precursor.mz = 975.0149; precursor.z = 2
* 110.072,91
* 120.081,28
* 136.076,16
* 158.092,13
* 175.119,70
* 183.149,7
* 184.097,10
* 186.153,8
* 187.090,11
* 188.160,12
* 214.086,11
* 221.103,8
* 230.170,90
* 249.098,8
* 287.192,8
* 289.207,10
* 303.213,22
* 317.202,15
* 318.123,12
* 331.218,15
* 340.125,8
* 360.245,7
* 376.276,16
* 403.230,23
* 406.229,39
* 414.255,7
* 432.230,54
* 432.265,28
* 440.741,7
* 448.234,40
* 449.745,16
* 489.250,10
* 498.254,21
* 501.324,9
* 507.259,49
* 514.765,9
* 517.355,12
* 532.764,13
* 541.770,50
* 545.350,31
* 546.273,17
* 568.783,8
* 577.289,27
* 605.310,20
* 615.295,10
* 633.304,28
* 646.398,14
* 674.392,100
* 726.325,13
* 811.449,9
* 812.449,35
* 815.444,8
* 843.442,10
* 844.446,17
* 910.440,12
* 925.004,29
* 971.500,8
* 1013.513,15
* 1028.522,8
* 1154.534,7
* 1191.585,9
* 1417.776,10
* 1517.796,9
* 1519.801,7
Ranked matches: no confident match
Neutral mass: 1948.015 Da

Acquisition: The material is from Mus musculus. Conditions of this sample: strain: C57BL/6 background; material: tibialis anterior muscle; health: mixed: healthy and Duchenne muscular dystrophy models; time: 16 weeks of age; multiplexed genotypes: wild type, mdx, mdx52 (3 mice each); fraction: IEF fraction 20. Proteins were cut into peptides with trypsin. These are HCD spectra acquired on Q Exactive.